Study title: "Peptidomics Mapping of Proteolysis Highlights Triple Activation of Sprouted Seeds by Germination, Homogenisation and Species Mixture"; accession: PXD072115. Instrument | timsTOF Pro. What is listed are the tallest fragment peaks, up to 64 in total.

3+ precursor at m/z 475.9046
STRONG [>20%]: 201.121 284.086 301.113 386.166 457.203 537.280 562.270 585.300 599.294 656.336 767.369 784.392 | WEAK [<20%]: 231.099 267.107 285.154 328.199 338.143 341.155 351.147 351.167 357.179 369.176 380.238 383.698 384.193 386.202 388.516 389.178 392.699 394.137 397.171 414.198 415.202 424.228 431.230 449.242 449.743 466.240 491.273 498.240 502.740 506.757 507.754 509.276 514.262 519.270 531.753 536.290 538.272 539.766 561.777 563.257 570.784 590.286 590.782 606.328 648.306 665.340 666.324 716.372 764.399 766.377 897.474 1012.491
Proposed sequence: EVGQDIQAKAHET (0.99)
Modified residues: none | Calculated mass: 1424.6896 Da | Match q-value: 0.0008 | Protein match: P24 oleosin (LOC101509783, A0A1S2XJM3) | Organism: Cicer arietinum | Neutral mass: 1424.692 Da | Residues the ladder does not order: E1-V2, H11-T13
Annotation: 656.34 y6, 784.39 y7, 599.29 y11++, 301.11 internal GQD, 386.17 y3, 457.20 y4, 585.30 y5, 562.27 y10-NH3++, 767.37 y7-NH3, 201.12 a2, 506.76 y9++, 590.78 y11-NH3++, 397.17 b4-NH3, 392.70 y7++, 590.29 y11-H2O++, 561.78 y10-H2O++, 414.20 b4, 285.15 internal VGQ, 570.78 y10++, 267.11 internal HE, 338.14 internal AHE, 449.74 y8++ iso1, 766.38 y7-H2O, 231.10 y2-H2O, 1012.49 y9, 386.20 a4, 897.47 y8, 328.20 internal QAK, 449.24 y8++, 466.24 internal KAHE, 383.70 y7-H2O++, 498.24 y9-NH3++